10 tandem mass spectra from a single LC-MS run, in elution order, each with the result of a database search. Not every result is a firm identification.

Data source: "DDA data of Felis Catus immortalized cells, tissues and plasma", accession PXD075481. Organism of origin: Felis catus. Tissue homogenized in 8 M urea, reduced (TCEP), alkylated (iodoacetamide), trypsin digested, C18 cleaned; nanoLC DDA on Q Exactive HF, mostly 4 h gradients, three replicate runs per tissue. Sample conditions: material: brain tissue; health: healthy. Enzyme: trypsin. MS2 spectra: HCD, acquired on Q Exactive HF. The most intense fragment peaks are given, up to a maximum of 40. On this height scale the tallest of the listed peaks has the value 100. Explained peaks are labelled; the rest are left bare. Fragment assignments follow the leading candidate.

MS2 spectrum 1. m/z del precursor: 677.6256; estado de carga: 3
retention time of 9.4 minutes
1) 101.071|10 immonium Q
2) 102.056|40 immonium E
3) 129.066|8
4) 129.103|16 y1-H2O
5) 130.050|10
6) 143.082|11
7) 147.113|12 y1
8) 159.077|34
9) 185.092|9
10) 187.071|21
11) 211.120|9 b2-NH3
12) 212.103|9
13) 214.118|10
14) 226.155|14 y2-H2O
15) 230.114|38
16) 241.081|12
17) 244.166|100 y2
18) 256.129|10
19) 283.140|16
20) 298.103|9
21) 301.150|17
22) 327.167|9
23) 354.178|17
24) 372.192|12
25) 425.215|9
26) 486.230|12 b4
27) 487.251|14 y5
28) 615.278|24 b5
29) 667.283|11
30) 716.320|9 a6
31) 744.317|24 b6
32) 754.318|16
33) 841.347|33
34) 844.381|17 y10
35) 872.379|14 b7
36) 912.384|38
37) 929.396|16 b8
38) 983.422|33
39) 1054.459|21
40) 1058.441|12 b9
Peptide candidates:
- AREEEEQGEEGGDGAAGDPK | confident
Mods: none
Precursor error: +4.4 ppm
Backbone bonds with an ion: 10 of 19
Measured neutral mass: 2029.855 Da

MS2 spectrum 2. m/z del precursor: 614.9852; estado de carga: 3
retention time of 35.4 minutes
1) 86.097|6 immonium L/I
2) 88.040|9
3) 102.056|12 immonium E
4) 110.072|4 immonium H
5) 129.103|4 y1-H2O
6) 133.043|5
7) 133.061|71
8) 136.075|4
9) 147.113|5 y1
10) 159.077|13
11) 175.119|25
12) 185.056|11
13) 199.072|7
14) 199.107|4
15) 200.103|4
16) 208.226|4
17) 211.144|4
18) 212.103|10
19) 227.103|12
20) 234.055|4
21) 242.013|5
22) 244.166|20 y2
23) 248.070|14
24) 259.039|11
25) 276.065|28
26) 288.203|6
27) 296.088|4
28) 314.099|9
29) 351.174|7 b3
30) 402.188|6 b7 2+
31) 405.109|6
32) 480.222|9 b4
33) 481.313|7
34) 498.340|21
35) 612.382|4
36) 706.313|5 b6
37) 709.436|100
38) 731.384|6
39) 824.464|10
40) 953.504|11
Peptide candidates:
- VNHEPEPPSSAAAGAALPK | probable
Mods: none
Precursor error: +3.6 ppm
Backbone bonds with an ion: 6 of 18
Measured neutral mass: 1841.934 Da

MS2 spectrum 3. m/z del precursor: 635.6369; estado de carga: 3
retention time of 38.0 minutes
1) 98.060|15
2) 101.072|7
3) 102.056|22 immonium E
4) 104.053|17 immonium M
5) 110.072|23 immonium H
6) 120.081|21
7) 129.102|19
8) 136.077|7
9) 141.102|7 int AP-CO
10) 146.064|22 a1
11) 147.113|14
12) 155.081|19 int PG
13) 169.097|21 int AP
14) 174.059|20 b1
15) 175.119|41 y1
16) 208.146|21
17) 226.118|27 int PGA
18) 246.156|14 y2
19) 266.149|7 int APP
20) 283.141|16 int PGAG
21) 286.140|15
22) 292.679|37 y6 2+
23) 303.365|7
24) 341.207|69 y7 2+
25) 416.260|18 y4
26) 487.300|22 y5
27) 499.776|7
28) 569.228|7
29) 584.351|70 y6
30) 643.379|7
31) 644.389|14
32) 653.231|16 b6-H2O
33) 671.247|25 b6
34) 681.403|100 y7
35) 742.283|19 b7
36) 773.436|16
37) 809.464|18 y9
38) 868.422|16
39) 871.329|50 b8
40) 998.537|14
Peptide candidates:
- (ac)-MESGSHAEPGAGAPPAVAAR | confident
Mods: acetylation on the N-terminus
Precursor error: +2.2 ppm
Backbone bonds with an ion: 11 of 19
Measured neutral mass: 1903.889 Da

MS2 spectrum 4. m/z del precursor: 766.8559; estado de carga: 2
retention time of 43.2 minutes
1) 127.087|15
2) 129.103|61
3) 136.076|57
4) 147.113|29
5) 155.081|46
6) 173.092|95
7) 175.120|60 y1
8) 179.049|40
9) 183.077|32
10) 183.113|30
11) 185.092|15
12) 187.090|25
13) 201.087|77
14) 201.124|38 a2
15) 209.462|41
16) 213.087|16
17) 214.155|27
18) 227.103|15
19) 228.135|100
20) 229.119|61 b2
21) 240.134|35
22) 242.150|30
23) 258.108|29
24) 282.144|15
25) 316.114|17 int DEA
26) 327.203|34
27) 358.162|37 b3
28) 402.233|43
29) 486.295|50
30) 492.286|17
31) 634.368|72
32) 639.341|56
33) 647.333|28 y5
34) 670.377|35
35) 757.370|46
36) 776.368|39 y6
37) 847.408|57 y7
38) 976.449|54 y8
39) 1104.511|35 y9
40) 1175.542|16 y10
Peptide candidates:
- LDEAQEAEC(cam)QALR | confident
Mods: carbamidomethylation on C9
Precursor error: +2.3 ppm
Backbone bonds with an ion: 8 of 12
Measured neutral mass: 1531.697 Da

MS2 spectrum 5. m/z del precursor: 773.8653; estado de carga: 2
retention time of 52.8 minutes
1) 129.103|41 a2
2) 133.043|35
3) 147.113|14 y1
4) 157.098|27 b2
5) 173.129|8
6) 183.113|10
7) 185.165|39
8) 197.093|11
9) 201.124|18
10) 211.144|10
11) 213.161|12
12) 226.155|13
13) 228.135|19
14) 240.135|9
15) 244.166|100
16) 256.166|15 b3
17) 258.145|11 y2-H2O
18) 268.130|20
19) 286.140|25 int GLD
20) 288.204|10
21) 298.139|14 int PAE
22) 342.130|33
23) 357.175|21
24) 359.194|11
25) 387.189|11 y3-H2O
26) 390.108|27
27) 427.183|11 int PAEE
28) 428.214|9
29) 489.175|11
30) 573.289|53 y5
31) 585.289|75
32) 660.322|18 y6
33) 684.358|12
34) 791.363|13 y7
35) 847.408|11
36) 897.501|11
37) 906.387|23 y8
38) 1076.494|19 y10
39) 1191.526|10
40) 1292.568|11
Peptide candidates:
- GVVTNGLDMSPAEEK | probable
Mods: none
Precursor error: -11.9 ppm
Backbone bonds with an ion: 8 of 14
Measured neutral mass: 1545.716 Da

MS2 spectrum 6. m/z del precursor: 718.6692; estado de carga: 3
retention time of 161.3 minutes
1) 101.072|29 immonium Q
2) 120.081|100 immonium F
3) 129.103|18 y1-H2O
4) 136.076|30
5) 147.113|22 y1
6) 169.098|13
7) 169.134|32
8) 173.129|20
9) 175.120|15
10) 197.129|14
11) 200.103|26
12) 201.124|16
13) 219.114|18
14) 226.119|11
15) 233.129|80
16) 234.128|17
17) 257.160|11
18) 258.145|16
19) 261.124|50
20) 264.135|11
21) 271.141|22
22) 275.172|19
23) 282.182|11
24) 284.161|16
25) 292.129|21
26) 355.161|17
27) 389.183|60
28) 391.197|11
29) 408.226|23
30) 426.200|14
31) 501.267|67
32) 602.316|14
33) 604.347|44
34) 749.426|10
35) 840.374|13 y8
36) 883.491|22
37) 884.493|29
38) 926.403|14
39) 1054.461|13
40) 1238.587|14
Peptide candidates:
- (pyro)-QDSFPVSLEQTVTDSAMTSK | possible
Measured neutral mass: 2152.986 Da
Likely also present: PYQYPALTPEQK/2 at m/z 717.87, with b2 261.124, y2 275.172, b3 389.183, y4 501.267, y5 602.316, y8 883.491

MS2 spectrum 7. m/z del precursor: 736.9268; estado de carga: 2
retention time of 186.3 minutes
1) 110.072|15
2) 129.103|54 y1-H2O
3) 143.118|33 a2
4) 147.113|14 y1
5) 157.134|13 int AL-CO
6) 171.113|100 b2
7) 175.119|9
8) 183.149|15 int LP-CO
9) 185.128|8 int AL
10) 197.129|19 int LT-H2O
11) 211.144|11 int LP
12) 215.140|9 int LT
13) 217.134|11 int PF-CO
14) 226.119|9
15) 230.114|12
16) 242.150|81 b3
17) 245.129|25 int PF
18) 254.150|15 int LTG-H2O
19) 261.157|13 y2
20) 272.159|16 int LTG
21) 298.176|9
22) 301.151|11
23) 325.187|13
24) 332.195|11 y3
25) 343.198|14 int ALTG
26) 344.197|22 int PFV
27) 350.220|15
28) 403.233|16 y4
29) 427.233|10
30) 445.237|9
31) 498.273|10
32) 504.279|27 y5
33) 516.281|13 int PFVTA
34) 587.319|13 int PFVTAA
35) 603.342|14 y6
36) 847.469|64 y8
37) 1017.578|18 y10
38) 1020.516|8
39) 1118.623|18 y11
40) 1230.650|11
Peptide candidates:
- VAALTGLPFVTAANK | confident
Mods: none
Precursor error: -0.6 ppm
Backbone bonds with an ion: 11 of 14
Measured neutral mass: 1471.839 Da

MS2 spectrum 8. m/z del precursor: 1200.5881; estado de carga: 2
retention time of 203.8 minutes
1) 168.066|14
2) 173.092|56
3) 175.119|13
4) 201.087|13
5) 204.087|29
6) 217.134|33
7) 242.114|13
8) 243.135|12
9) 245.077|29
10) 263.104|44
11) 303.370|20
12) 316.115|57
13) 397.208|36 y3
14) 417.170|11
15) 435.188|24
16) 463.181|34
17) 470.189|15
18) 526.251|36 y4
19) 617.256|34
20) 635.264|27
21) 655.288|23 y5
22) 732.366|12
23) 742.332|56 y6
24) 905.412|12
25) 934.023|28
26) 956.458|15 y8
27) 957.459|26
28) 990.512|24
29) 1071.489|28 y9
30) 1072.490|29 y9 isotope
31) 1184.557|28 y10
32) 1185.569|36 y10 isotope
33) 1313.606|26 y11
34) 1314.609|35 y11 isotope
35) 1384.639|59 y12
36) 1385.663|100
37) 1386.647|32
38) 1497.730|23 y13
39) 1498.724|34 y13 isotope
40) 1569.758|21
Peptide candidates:
- LAKAAFDDAIAELDTLSEESYK | probable
Mods: none
Precursor error: -5.3 ppm
Backbone bonds with an ion: 10 of 21
Measured neutral mass: 2399.162 Da

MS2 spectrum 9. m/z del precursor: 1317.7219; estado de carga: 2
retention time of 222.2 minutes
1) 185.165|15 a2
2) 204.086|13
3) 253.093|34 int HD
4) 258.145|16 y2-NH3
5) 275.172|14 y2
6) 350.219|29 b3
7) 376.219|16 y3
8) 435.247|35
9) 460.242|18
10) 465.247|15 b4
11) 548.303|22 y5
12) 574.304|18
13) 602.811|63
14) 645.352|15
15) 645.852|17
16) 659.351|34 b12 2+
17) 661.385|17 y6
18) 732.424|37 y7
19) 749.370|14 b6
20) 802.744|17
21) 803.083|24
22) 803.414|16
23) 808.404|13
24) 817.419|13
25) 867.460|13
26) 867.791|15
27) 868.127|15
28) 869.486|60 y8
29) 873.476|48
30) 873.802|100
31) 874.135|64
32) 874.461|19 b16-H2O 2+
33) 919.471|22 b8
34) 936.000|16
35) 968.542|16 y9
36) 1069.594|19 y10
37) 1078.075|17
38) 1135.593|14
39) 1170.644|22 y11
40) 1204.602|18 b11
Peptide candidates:
- VIHDHFGIVEGLM(ox)TTVHAITATQK | probable
Mods: oxidation on M13
Precursor error: +24.9 ppm
Backbone bonds with an ion: 15 of 23
Measured neutral mass: 2633.429 Da

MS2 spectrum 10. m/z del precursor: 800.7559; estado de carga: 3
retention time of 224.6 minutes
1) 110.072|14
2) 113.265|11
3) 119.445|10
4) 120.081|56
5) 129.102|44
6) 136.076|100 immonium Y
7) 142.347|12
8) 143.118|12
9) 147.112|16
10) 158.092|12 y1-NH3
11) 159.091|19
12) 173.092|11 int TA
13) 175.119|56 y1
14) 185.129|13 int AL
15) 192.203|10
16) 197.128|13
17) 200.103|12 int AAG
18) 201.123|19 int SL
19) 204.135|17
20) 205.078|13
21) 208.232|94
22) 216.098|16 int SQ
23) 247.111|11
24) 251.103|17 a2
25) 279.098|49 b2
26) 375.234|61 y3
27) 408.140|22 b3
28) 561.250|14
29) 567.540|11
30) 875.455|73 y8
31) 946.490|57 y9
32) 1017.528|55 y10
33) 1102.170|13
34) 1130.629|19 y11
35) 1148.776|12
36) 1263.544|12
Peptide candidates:
- YDELYTALTSLLAAGSQLDTVR | probable
Mods: none
Precursor error: +9.9 ppm
Backbone bonds with an ion: 8 of 21
Measured neutral mass: 2399.246 Da